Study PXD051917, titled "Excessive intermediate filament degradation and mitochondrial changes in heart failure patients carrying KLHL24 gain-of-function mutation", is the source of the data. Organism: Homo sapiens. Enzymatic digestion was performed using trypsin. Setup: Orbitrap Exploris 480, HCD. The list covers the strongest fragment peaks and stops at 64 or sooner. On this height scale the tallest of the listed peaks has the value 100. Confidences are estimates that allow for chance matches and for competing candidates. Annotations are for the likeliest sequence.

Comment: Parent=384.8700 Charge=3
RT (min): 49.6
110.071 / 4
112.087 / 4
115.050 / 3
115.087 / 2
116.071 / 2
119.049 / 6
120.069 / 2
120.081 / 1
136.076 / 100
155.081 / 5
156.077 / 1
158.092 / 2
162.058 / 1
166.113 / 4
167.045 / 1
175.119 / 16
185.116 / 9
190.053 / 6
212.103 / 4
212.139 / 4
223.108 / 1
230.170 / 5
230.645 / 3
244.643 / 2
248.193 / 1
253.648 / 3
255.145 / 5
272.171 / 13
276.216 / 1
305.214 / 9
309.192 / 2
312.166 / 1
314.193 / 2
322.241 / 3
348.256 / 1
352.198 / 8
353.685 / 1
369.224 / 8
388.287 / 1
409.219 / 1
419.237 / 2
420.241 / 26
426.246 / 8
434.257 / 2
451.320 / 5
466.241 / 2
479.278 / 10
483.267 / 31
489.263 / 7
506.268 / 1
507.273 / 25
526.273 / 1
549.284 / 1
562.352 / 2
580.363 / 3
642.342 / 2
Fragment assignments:
y1: 175.119
y2: 272.171
y3: 369.224
y3++: 185.116
y4: 426.246
y5: 483.267
b1: 420.241
b2: 507.273
y1-NH3: 158.092
y2-NH3: 255.145
y3-NH3: 352.198
y4-NH3: 409.219
y5-NH3: 466.241
b2-H2O: 489.263
a2: 479.278
a3: 642.342
internal-GG: 115.050
internal-GP: 155.081
internal-GGP: 212.103
imm(R-NH3): 112.087
imm(Y): 136.076
tag ion: 305.214
Candidate: (tmtpro)-DSYGGPPR - 99%
Precursor error: -1.2 ppm | Order taken from the database: none